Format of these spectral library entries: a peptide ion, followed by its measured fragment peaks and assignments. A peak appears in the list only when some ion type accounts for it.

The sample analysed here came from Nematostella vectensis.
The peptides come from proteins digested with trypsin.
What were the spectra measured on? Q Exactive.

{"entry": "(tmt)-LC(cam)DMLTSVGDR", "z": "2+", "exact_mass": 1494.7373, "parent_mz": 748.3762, "Mz": [112.087,158.092,175.118,230.169,273.118,315.258,330.139,343.253,347.166,407.103,429.206,446.234,503.283,533.266,618.309,634.313,862.438,878.437,945.470,963.481,993.462,1032.502,1050.513,1131.571,1153.493,1321.623], "RelativeIntensity": [11.2,15.4,100.0,83.1,5.8,17.6,13.8,23.0,5.8,3.9,4.4,4.6,7.9,6.3,49.7,6.9,28.8,43.8,4.6,10.9,7.4,12.4,10.2,4.4,23.6,15.9], "label": ["imm R-NH3","y1-NH3","y1","tag ion","y2-NH3","a1","y3-NH3","b1","y3","internal C(cam)DM","y4-NH3","y4","b2","y5","b3","y6","b5","y8","b6-H2O","b6","y9","b7-H2O","b7","b8-H2O","y10","b10"]}
Confidence: very high

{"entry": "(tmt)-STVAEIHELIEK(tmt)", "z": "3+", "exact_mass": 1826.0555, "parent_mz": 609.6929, "Mz": [102.055,110.071,201.086,215.138,223.154,230.169,239.113,243.133,249.097,251.149,267.108,317.201,376.274,380.192,418.248,487.306,489.322,493.275,505.316,517.317,588.353,618.400,689.401,717.396,731.484,802.484,830.479,842.515,860.525,939.543,949.527,967.538,997.585,1068.585,1096.579,1181.669,1209.663], "RelativeIntensity": [10.6,100.0,1.6,2.1,1.8,16.1,4.1,2.1,3.3,4.3,10.0,1.8,20.4,5.7,3.2,2.9,1.6,1.6,29.0,8.7,13.6,26.6,6.5,60.4,26.2,4.0,40.7,4.2,20.5,4.8,1.5,26.6,9.9,4.3,31.7,1.5,6.3], "label": ["imm E","imm H","internal AE","internal EI-CO","internal IH-CO","tag ion","internal HE-CO","internal EI","internal HE-H2O","internal IH","internal HE","b1","y1","internal EIH","b2","y2-H2O","a3","internal IHEL","y2","b3","b4","y3","a5","b5","y4","a6","b6","y5-H2O","y5","a7","b7-H2O","b7","y6","a8","b8","a9","b9"]}
Confidence: very high